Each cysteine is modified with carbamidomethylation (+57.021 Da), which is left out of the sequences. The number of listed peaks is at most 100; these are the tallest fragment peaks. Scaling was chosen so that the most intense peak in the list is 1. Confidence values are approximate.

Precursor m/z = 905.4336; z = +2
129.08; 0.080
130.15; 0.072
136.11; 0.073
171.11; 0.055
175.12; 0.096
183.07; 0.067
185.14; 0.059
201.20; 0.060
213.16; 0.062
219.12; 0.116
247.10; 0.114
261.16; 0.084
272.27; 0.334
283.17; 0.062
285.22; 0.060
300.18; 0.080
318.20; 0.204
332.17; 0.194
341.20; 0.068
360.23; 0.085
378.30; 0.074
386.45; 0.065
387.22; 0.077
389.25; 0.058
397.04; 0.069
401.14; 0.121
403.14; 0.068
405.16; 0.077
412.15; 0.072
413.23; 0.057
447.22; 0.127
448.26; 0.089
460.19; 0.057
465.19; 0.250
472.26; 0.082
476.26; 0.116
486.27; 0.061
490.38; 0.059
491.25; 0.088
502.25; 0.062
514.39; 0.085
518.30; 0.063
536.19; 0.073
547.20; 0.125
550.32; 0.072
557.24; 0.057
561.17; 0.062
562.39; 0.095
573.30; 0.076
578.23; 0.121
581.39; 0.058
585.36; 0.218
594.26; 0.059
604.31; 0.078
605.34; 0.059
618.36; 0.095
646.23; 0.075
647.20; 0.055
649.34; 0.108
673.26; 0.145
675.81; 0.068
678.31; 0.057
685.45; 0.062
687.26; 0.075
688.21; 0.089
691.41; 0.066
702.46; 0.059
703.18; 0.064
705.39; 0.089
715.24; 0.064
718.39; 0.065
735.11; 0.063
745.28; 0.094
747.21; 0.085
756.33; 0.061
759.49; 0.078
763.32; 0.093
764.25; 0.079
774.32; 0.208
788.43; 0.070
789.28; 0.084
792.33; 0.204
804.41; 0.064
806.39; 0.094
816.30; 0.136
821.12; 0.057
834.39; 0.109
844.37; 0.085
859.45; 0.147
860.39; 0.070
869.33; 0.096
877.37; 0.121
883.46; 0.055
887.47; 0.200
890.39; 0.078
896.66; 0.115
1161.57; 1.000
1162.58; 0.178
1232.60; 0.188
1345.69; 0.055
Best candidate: DMAM(+15.99)LAPGYTQTLEPR
Conf.: confident, 99%
Modified residues: oxidation on M4
Share of listed intensity explained: 36%
Bond coverage: 10 of 15
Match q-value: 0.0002
Peak identities: 136.11 immonium Y, 175.12 y_1, 219.12 a_2, 247.10 b_2, 272.27 y_2, 300.18 b_3-H2O, 318.20 b_3, 401.14 y_3, 447.22 b_4-H2O, 465.19 b_4, 514.39 y_4, 550.32 a_5, 578.23 b_5, 581.39 y_10++, 649.34 b_6, 718.39 a_7, 844.37 y_7, 896.66 p-H2O++, 1161.57 y_10, 1162.58 y_10 M+1, 1232.60 y_11, 1345.69 y_12

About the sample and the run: The analysed material came from Salmonella phage SPN3US. Enzyme: trypsin. Instrument: Orbitrap Fusion Lumos. Fragments were measured at unit resolution, so match them within 0.5 m/z.